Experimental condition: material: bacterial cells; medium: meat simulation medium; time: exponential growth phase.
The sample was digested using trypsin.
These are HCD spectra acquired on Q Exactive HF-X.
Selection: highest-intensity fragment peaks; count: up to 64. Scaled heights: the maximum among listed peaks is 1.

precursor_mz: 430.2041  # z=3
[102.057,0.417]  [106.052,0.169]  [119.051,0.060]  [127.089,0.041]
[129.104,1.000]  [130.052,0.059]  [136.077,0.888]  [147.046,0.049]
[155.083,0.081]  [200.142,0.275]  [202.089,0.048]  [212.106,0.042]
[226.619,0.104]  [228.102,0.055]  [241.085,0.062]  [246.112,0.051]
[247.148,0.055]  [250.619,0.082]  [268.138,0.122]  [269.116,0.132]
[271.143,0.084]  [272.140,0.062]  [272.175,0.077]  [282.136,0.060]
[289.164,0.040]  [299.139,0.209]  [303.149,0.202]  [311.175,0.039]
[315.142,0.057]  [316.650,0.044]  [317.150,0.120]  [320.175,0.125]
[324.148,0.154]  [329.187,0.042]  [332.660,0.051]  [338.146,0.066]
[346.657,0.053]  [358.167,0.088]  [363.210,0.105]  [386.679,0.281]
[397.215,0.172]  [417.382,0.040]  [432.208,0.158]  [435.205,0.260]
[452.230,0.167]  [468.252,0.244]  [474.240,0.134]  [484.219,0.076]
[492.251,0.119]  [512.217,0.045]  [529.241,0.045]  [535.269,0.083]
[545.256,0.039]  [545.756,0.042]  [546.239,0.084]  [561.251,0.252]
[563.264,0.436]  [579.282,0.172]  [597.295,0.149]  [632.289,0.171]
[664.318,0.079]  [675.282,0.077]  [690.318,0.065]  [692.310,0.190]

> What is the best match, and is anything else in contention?
YRDQEEAKYS (prob. 0.99)

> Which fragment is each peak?
* 102.057 = imm. E
* 106.052 = y1
* 136.077 = imm. Y
* 269.116 = y2
* 282.136 = b4^2
* 303.149 = b2-NH3
* 311.175 = internal EAK-H2O
* 320.175 = b2
* 329.187 = internal EAK
* 338.146 = b5-NH3^2
* 346.657 = b5^2
* 363.210 = internal AKY
* 397.215 = y3
* 435.205 = b3
* 468.252 = y4
* 492.251 = internal EAKY
* 529.241 = internal RDQE
* 535.269 = a4
* 545.256 = b4-H2O
* 546.239 = b4-NH3
* 563.264 = b4
* 579.282 = y5-H2O
* 597.295 = y5
* 664.318 = a5
* 675.282 = b5-NH3
* 692.310 = b5

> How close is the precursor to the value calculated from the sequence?
m/z (calc) = 430.1983; error = +13.4 ppm.

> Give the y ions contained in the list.
y1, y2, y3, y4 and y5.

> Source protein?
Hydrolase (RAK27_00970, A0AAW9JNQ7, Carnobacterium maltaromaticum), residues 219 to 228.

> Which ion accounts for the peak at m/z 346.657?
Assignment for m/z 346.657: b5^2, i.e. the first 5 residues (YRDQE), charge 2+.